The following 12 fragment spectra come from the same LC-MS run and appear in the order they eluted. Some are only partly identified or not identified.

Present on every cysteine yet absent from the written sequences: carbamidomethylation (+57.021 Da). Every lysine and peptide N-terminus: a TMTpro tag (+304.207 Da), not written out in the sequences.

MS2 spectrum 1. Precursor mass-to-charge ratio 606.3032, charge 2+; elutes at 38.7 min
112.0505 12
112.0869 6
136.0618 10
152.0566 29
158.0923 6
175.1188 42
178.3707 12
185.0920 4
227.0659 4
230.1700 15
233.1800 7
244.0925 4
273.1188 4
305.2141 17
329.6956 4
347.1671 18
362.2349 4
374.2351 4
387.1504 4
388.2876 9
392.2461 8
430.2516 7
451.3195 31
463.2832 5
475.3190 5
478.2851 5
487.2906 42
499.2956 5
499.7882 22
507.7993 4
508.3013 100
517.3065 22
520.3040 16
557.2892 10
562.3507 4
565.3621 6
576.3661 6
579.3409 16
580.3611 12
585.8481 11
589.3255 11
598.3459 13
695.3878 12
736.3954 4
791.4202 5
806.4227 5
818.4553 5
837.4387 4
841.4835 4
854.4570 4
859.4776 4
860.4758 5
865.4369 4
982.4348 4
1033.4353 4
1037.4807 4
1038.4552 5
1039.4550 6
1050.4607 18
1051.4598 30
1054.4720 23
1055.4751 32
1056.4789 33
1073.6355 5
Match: GLTCEGDR
Estimated probability: 90%
Alternatives: none close
Annotated peaks: 175.1188 [y1]; 347.1671 [y3]; 305.2141 [cleaved tag]; 112.0869 [imm(R-NH3)]; 576.3661 [b3]; 158.0923 [y1-NH3]; 475.3190 [b2]; 837.4387 [a5]; 362.2349 [b1]; 1037.4807 [b7]; 865.4369 [b5]; 736.3954 [b4]; 273.1188 [y2-NH3]

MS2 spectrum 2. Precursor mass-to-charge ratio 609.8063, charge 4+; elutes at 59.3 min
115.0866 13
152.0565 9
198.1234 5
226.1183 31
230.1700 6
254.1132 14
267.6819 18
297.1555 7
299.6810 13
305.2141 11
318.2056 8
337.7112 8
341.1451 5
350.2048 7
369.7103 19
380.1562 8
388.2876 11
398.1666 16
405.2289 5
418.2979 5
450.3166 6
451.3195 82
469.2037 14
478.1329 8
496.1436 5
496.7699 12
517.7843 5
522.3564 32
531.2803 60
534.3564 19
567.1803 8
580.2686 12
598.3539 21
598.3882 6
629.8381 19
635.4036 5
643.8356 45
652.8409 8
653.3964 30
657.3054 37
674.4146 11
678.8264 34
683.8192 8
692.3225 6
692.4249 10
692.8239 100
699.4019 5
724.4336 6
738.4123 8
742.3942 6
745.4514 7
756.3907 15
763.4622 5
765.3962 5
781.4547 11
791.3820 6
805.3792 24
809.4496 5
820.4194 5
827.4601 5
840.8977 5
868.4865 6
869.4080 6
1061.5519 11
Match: LSSERDS(+79.97)PGAPQAGTM(+15.99)K
Estimated probability: 90%
Alternatives: LS(+79.97)SERDSPGAPQAGTM(+15.99)K - 5%
Annotated peaks, assuming the first: 692.8239 [b10²⁺]; 451.3195 [y1]; 531.2803 [b7-H3PO4²⁺]; 643.8356 [b10-H3PO4²⁺]; 657.3054 [b9²⁺]; 226.1183 [int. PQ]; 805.3792 [b12²⁺]; 598.3539 [y2]; 534.3564 [y2-CH4SO]; 369.7103 [y4-H2O²⁺]; 267.6819 [y2-CH4SO²⁺]; 756.3907 [b12-H3PO4²⁺]; 299.6810 [y2²⁺]; 580.2686 [b7²⁺]; 496.7699 [b6²⁺]; 305.2141 [cleaved tag]; 1061.5519 [b7-H3PO4]; 692.4249 [y4-CH4SO]; 683.8192 [b10-H2O²⁺]; 738.4123 [y4-H2O]; 318.2056 [y3-CH4SO²⁺]; 350.2048 [y3²⁺]; 297.1555 [int. APQ]; 869.4080 [b14²⁺]; 635.4036 [y3-CH4SO]; 198.1234 [int. PQ-CO]; 763.4622 [y5-CH4SO]; 809.4496 [y5-H2O]; 699.4019 [y3]; 827.4601 [y5]; 840.8977 [b13²⁺]; 517.7843 [y7-H2O²⁺]; 820.4194 [b14-H3PO4²⁺]; 418.2979 [b1]; 405.2289 [y5-H2O²⁺]

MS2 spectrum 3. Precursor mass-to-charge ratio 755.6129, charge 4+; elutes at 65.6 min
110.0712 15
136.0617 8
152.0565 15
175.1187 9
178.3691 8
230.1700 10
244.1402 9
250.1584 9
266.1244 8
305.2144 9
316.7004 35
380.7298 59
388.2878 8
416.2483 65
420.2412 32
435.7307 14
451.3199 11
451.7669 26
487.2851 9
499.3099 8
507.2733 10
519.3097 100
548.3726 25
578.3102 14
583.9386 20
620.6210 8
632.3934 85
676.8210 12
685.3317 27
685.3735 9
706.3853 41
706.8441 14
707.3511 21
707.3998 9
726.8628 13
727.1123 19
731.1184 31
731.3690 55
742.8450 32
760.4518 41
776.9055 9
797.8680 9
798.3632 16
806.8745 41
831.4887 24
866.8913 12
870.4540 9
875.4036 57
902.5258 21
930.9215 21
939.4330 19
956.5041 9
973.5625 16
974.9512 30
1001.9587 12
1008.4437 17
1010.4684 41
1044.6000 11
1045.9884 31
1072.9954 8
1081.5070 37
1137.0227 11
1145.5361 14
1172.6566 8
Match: DVLQAAAAQHQDQNQEANGEVRS(+79.97)R
Estimated probability: 99%
Alternatives: none close
Annotated peaks: 519.3097 [b2]; 632.3934 [b3]; 875.4036 [y15-H3PO4²⁺]; 731.3690 [prec-H3PO4⁴⁺+i]; 806.8745 [y14-H3PO4²⁺]; 760.4518 [b4]; 1010.4684 [y18-H3PO4²⁺]; 1081.5070 [y20-H3PO4²⁺]; 420.2412 [b1]; 742.8450 [y13-H3PO4²⁺]; 731.1184 [prec-H3PO4⁴⁺]; 1045.9884 [y19-H3PO4²⁺]; 974.9512 [y17-H3PO4²⁺]; 685.3317 [y12-H3PO4²⁺]; 831.4887 [b5]; 902.5258 [b6]; 939.4330 [y16-H3PO4²⁺]; 973.5625 [b7]; 110.0712 [imm(H)]; 1145.5361 [y21-H3PO4²⁺]; 435.7307 [y8-H3PO4²⁺]; 1044.6000 [b8]; 870.4540 [y8-H3PO4]; 305.2144 [cleaved tag]; 175.1187 [y1]; 685.3735 [y6-H3PO4]; 776.9055 [b12²⁺]; 250.1584 [y4-H3PO4²⁺]; 244.1402 [y2-H3PO4]; 499.3099 [y4-H3PO4]; 266.1244 [int. QH]; 1172.6566 [b9]

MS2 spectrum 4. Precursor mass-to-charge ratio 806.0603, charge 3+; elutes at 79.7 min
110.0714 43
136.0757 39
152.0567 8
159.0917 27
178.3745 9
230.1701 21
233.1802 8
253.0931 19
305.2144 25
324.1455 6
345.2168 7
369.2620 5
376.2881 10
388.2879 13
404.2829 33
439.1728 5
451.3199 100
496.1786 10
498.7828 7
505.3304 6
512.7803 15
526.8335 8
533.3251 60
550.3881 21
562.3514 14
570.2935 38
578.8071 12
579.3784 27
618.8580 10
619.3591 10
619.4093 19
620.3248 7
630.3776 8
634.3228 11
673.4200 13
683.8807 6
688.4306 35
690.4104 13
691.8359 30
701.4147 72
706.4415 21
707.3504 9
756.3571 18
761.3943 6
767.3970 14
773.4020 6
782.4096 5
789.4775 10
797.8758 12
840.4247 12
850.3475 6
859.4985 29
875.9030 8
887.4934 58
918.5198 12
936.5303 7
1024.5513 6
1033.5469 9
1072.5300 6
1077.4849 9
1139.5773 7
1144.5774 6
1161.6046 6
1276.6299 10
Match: VEPAWHDQDETSS(+79.97)VK
Estimated probability: 85%
Alternatives: VEPAWHDQDETS(+79.97)SVK - 10%
Annotated peaks, assuming the first: 451.3199 [y1]; 701.4147 [b4]; 533.3251 [b2]; 887.4934 [b5]; 110.0714 [imm(H)]; 570.2935 [b7²⁺]; 404.2829 [b1]; 691.8359 [b9²⁺]; 859.4985 [a5]; 159.0917 [imm(W)]; 305.2144 [cleaved tag]; 550.3881 [y2]; 706.4415 [y4-H3PO4]; 619.4093 [y3-H3PO4]; 253.0931 [int. HD]; 756.3571 [b10²⁺]; 512.7803 [b6²⁺]; 673.4200 [a4]; 797.8758 [b11-H2O²⁺]; 634.3228 [b8²⁺]; 496.1786 [int. HDQD]; 376.2881 [a1]; 630.3776 [b3]; 936.5303 [y6-H3PO4]; 1139.5773 [b7]; 505.3304 [a2]; 773.4020 [prec-H3PO4³⁺]; 324.1455 [int. WH]; 1024.5513 [b6]; 439.1728 [int. WHD]

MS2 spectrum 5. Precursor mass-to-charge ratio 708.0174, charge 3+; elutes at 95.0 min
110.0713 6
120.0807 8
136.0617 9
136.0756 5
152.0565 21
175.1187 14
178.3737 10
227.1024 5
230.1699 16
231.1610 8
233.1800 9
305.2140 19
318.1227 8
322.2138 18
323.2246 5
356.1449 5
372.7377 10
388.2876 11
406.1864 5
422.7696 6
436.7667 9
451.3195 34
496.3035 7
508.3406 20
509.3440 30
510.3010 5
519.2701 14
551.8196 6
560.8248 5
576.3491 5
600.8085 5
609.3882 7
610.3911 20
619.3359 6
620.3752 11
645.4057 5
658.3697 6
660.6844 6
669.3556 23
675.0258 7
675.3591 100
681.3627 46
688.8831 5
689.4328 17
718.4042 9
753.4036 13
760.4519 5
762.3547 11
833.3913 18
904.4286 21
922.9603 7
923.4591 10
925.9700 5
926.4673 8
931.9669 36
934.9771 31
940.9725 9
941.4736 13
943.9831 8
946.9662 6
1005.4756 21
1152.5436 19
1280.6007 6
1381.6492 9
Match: RLS(+79.97)TQFTAANELACR
Estimated probability: 98%
Alternatives: none close
Annotated peaks: 675.3591 [prec-H3PO4³⁺]; 904.4286 [y8]; 1005.4756 [y9]; 305.2140 [cleaved tag]; 1152.5436 [y10]; 322.2138 [b3-H3PO4²⁺]; 833.3913 [y7]; 519.2701 [y4]; 175.1187 [y1]; 753.4036 [b11-H3PO4²⁺]; 762.3547 [y6]; 372.7377 [b4-H3PO4²⁺]; 436.7667 [b5-H3PO4²⁺]; 1381.6492 [y12]; 231.1610 [b1²⁺]; 318.1227 [y2-NH3]; 120.0807 [imm(F)]; 1280.6007 [y11]; 688.8831 [b10-H3PO4²⁺]; 600.8085 [b7-H2O²⁺]; 406.1864 [y3]; 510.3010 [b6-H3PO4²⁺]; 560.8248 [b7-H3PO4²⁺]

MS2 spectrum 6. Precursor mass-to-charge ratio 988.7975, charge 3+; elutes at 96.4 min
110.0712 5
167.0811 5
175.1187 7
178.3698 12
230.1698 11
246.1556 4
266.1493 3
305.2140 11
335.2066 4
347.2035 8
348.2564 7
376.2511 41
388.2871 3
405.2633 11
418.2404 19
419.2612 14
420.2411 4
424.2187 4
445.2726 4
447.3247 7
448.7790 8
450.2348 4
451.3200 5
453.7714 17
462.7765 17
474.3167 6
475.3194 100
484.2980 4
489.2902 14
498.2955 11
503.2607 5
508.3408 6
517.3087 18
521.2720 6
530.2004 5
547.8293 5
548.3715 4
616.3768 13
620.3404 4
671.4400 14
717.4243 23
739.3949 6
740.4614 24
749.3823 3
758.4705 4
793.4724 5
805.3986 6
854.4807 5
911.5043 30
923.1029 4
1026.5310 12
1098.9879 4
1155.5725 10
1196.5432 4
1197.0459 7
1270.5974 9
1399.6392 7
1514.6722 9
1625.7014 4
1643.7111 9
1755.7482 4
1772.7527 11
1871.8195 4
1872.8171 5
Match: AVPVSPS(+79.97)AVEEDEDEDGHTVVATAR
Estimated probability: 60%
Alternatives: AVPVS(+79.97)PSAVEEDEDEDGHTVVATAR - 35%
Annotated peaks, assuming the first: 475.3194 [b2]; 376.2511 [b1]; 911.5043 [y9]; 740.4614 [b5-H2O]; 717.4243 [y7]; 418.2404 [y4]; 517.3087 [y5]; 671.4400 [b4]; 616.3768 [y6]; 1026.5310 [y10]; 1772.7527 [y16]; 305.2140 [cleaved tag]; 1155.5725 [y11]; 1514.6722 [y14]; 1643.7111 [y15]; 1270.5974 [y12]; 347.2035 [y3]; 1197.0459 [y23-H3PO4²⁺+i]; 175.1187 [y1]; 348.2564 [a1]; 1399.6392 [y13]; 447.3247 [a2]; 110.0712 [imm(H)]; 854.4807 [y8]; 1872.8171 [y17+i]; 1625.7014 [y15-H2O]; 246.1556 [y2]; 1196.5432 [y23-H3PO4²⁺]; 1871.8195 [y17]; 758.4705 [b5]

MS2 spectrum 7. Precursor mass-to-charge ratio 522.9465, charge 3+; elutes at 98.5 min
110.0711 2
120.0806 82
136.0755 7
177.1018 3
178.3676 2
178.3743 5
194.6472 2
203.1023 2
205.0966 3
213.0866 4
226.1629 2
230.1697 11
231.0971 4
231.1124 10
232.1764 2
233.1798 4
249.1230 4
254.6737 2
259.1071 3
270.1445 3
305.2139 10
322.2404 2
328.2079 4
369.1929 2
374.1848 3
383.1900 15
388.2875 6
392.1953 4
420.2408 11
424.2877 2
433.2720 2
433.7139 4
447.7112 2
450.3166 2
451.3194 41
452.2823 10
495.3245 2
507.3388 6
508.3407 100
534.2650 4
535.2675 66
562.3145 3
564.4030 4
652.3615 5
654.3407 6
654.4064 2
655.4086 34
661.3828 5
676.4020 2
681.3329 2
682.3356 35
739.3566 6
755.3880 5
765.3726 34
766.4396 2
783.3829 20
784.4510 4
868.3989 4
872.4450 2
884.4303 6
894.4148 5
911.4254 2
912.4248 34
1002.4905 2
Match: DDFTEFGK
Estimated probability: 99%
Alternatives: none close
Annotated peaks: 508.3407 [y2]; 120.0806 [imm(F)]; 535.2675 [b2]; 451.3194 [y1]; 682.3356 [b3]; 655.4086 [y3]; 765.3726 [b4-H2O]; 912.4248 [b5]; 783.3829 [b4]; 420.2408 [b1]; 305.2139 [cleaved tag]; 231.1124 [int. FT-H2O]; 654.3407 [a3]; 884.4303 [a5]; 894.4148 [b5-H2O]; 755.3880 [a4]; 784.4510 [y4]; 231.0971 [int. TE]; 328.2079 [y3²⁺]; 249.1230 [int. FT]; 213.0866 [int. TE-H2O]; 205.0966 [int. FG]; 177.1018 [int. FG-CO]; 254.6737 [y2²⁺]; 766.4396 [y4-H2O]; 226.1629 [y1²⁺]; 203.1023 [int. TE-CO]

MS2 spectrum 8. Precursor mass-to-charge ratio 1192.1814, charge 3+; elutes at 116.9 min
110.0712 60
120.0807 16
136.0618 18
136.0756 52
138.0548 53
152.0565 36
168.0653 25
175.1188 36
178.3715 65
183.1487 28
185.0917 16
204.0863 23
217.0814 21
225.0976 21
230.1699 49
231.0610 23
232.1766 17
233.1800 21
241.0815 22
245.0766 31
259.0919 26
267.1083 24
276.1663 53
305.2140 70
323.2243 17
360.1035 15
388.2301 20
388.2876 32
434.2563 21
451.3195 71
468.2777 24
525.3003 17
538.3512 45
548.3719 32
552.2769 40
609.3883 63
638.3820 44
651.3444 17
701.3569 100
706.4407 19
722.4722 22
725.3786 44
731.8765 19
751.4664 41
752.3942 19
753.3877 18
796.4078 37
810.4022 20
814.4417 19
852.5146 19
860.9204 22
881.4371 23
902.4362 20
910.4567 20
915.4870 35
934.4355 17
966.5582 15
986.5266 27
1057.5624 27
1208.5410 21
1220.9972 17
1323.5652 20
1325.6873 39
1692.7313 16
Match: YGLLTNTEEHEEM(+15.99)ASQDS(+79.97)EEETVFETR
Estimated probability: 98%
Alternatives: none close
Annotated peaks: 305.2140 [cleaved tag]; 110.0712 [imm(H)]; 276.1663 [y2]; 136.0756 [imm(Y)]; 638.3820 [b3]; 751.4664 [b4]; 552.2769 [y4]; 1325.6873 [b9]; 175.1188 [y1]; 468.2777 [b1]; 881.4371 [y7]; 860.9204 [b12²⁺]; 1208.5410 [y10-H3PO4]; 1323.5652 [y11-H3PO4]; 852.5146 [b5]; 752.3942 [y6]; 731.8765 [b10²⁺]; 651.3444 [y5]; 525.3003 [b2]; 934.4355 [b13²⁺]; 120.0807 [imm(F)]; 966.5582 [b6]

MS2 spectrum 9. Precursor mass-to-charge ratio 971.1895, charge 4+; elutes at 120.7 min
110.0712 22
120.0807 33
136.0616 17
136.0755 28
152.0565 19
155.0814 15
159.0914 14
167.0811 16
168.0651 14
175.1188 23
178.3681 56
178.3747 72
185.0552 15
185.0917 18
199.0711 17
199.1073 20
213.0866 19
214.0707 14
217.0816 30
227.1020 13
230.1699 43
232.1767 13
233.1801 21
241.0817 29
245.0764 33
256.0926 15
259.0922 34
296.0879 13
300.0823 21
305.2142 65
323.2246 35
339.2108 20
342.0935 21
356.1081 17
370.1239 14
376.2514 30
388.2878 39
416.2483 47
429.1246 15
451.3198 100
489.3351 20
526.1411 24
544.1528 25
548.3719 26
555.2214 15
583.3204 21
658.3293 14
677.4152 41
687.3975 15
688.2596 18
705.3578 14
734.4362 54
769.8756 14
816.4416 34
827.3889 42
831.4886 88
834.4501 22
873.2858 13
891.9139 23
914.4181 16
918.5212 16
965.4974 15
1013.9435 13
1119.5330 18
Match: ALS(+79.97)EEMGDTLEEGSASPTSPDCSLDSPGPEK
Estimated probability: 85%
Alternatives: none close
Annotated peaks: 451.3198 [y1]; 831.4886 [y5]; 305.2142 [cleaved tag]; 734.4362 [y4]; 416.2483 [y5²⁺]; 677.4152 [y3]; 816.4416 [b5-H3PO4]; 376.2514 [b1]; 489.3351 [b2]; 339.2108 [y3²⁺]; 1119.5330 [b8-H3PO4]; 688.2596 [int. PDCSLD]; 918.5212 [y6]; 914.4181 [b5]; 687.3975 [b4-H3PO4]

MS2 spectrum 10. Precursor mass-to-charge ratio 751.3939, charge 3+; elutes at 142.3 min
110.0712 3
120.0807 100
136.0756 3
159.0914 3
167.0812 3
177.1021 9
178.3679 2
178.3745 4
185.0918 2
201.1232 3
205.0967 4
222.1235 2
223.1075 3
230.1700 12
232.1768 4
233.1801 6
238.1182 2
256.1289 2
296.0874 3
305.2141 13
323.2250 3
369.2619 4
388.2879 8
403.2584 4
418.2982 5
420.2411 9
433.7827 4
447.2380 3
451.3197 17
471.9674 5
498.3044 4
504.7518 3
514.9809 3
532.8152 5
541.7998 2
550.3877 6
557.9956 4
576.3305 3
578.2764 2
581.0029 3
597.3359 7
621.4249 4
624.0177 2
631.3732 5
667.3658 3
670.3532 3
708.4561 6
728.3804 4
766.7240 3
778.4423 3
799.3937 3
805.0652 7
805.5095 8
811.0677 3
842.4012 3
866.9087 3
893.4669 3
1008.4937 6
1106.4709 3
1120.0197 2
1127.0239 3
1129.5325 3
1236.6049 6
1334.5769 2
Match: LSS(+79.97)GFDDIDLPSAVK
Estimated probability: 60%
Alternatives: LS(+79.97)SGFDDIDLPSAVK - 35%
Annotated peaks, assuming the first: 120.0807 [imm(F)]; 451.3197 [y1]; 305.2141 [cleaved tag]; 177.1021 [int. GF-CO]; 805.5095 [y5]; 550.3877 [y2]; 708.4561 [y4]; 1236.6049 [b9-H3PO4]; 1008.4937 [b7-H3PO4]; 418.2982 [b1]; 631.3732 [y9²⁺]; 403.2584 [y5²⁺]; 621.4249 [y3]; 205.0967 [int. GF]; 893.4669 [b6-H3PO4]; 1106.4709 [b7]; 778.4423 [b5-H3PO4]; 167.0812 [int. PS-H2O]; 256.1289 [int. PSA]; 185.0918 [int. PS]; 238.1182 [int. PSA-H2O]; 1334.5769 [b9]

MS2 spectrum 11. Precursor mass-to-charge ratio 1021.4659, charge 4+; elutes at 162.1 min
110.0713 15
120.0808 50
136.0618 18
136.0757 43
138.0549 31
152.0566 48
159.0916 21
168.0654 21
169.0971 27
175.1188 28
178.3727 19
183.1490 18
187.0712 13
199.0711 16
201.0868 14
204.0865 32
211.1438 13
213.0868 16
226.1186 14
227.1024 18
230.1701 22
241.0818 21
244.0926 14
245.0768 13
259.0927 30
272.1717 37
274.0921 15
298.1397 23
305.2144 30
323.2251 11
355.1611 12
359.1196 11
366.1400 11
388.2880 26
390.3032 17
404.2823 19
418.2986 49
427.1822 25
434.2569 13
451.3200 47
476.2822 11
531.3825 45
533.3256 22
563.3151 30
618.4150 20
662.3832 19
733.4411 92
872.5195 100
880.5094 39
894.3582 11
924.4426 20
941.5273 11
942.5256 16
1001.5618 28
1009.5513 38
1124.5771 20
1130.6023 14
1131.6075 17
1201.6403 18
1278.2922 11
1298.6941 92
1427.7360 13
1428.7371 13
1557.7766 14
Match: LISDFEDT(+79.97)DGEGGAYTDNELEEPAEEPLVSSITR
Estimated probability: 55%
Alternatives: LISDFEDTDGEGGAYT(+79.97)DNELEEPAEEPLVSSITR - 25%; LISDFEDTDGEGGAY(+79.97)TDNELEEPAEEPLVSSITR - 20%
Annotated peaks, assuming the first: 872.5195 [y8]; 733.4411 [b4]; 1298.6941 [y12]; 120.0808 [imm(F)]; 418.2986 [b1]; 531.3825 [b2]; 136.0757 [imm(Y)]; 880.5094 [b5]; 1009.5513 [b6]; 259.0927 [int. EE]; 563.3151 [y5]; 305.2144 [cleaved tag]; 175.1188 [y1]; 1001.5618 [y9]; 169.0971 [int. PA]; 427.1822 [int. EEPA]; 298.1397 [int. EPA]; 241.0818 [int. EE-H2O]; 1124.5771 [b7]; 618.4150 [b3]; 662.3832 [y6]; 227.1024 [int. EP]; 1201.6403 [y11]; 183.1490 [int. PL-CO]; 1131.6075 [y10+i]; 390.3032 [a1]; 244.0926 [int. NE]; 1130.6023 [y10]; 201.0868 [int. AE]; 245.0768 [int. ED]; 1428.7371 [y13+i]; 1427.7360 [y13]; 211.1438 [int. PL]; 187.0712 [int. GE]; 476.2822 [y4]; 359.1196 [int. DNE]

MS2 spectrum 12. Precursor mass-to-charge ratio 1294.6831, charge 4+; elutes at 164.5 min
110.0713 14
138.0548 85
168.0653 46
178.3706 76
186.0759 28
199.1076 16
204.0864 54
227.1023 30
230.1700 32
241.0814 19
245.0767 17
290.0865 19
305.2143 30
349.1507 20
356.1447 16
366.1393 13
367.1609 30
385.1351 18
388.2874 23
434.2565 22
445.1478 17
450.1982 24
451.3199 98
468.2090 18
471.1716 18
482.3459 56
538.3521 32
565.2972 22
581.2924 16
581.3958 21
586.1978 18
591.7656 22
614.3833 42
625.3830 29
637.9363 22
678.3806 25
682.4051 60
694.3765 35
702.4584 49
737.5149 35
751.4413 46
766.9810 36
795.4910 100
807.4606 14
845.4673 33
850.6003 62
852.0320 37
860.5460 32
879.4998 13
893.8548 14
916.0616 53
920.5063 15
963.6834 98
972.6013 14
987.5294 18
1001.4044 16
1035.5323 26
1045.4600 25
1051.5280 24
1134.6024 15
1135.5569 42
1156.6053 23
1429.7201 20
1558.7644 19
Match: KIIPTLEEGLQLPS(+79.97)PTATSQLPLESDAVECLNYQHYK
Estimated probability: 60%
Alternatives: KIIPTLEEGLQLPSPTATS(+79.97)QLPLESDAVECLNYQHYK - 20%; KIIPTLEEGLQLPSPT(+79.97)ATSQLPLESDAVECLNYQHYK - 10%; KIIPTLEEGLQLPSPTAT(+79.97)SQLPLESDAVECLNYQHYK - 10%
Annotated peaks, assuming the first: 795.4910 [b9²⁺]; 451.3199 [y1]; 963.6834 [b3]; 850.6003 [b2]; 482.3459 [b3²⁺]; 916.0616 [b11²⁺]; 702.4584 [b7²⁺]; 751.4413 [y3]; 614.3833 [y2]; 1135.5569 [y16²⁺]; 852.0320 [b10²⁺]; 766.9810 [b8²⁺]; 737.5149 [b1]; 305.2143 [cleaved tag]; 1156.6053 [y6]; 637.9363 [b6²⁺]; 581.3958 [b5²⁺]; 1429.7201 [y8]; 1558.7644 [y9]; 199.1076 [int. PT]; 972.6013 [b12²⁺]; 110.0713 [imm(H)]; 879.4998 [y4]

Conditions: The sample was taken from Mus musculus. Pancreas ground under liquid nitrogen, lysed with SDC, S-trap tryptic digestion, TMTpro 16-plex labelling, Fe-NTA phosphopeptide enrichment, nanoLC Orbitrap Fusion Lumos with FAIMS, DDA hrMS2. Sample details: material: pancreas tissue; extract: phosphopeptide enrichment (Fe-NTA). Digest: trypsin. Setup: Orbitrap Fusion Lumos, HCD.